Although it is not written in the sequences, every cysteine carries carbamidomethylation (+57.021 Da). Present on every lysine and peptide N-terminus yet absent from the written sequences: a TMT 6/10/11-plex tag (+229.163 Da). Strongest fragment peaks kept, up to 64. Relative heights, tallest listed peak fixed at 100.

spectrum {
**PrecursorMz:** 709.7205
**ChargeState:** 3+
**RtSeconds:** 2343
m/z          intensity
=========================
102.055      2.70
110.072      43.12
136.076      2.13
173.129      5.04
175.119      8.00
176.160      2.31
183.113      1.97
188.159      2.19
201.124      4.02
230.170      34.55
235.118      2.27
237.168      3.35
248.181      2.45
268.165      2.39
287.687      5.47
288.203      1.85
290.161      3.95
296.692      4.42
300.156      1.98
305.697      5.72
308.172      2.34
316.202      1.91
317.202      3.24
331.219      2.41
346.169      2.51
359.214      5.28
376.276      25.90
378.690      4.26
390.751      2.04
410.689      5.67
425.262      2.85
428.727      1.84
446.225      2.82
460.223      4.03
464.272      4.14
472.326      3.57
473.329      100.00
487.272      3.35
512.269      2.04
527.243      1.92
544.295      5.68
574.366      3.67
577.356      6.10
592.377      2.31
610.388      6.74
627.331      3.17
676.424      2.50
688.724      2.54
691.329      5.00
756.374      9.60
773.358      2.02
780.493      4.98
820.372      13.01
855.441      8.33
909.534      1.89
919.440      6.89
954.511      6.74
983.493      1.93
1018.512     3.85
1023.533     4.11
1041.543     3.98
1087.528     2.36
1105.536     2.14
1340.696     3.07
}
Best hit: EQGM(ox)EVVSIEGIHPK
ID confidence: 0.99
Modified residues: oxidation on M4; Precursor mass error: -2.4 ppm; Matched intensity: 77%; Taxon: Mus musculus; Measured neutral mass: 2126.140 Da; Stretches of unproven order: G11-I12
Peak labels:
mz,ion
102.06,imm E
110.07,imm H
173.13,int. SI-CO
183.11,int. SI-H2O
201.12,int. SI
230.17,cleaved tag
235.12,int. HP
237.17,y2++
300.16,int. IEG
305.70,y3++
308.17,int. GIH
331.22,a1
359.21,b1
376.28,y1
390.75,y5++
473.33,y2
487.27,b2
544.30,b3
592.38,y3-H2O
610.39,y3
627.33,b4-CH4SO
691.33,b4
756.37,b5-CH4SO
780.49,y5
820.37,b5
855.44,b6-CH4SO
909.53,y6
919.44,b6
954.51,b7-CH4SO
1018.51,b7
1041.54,b8-CH4SO
1087.53,b8-H2O
1105.54,b8
1340.70,b11-CH4SO

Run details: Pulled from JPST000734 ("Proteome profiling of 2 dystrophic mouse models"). Organism(s): Mus musculus. Proteolysis: trypsin. Instrument used: Q Exactive. Fragmentation used: HCD.